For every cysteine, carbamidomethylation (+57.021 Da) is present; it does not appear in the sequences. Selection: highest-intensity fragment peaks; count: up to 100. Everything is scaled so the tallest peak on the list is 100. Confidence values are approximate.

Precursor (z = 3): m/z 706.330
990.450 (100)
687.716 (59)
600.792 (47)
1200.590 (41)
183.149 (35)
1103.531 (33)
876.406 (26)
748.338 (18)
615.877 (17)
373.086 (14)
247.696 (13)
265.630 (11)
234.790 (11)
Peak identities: 1200.590 y(9); 600.792 y(9) 2+; 876.406 y(14) 2+; 990.450 y(16) 2+
Peptide call: HNNM[+15.9949]ASFVRQLNM[+15.9949]YGFR, uncertain
Measured neutral mass: 2115.968 Da

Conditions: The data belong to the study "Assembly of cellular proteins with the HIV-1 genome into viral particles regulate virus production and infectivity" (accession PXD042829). The sample comes from Homo sapiens. Sample details: strain: Jurkat Flp-In T-REx; material: GFP-trap immunoprecipitate from cell lysate. For digestion, trypsin was used. The mass spectrometer used for acquisition was Q Exactive. Note that fragments of known charge are reported as if singly charged.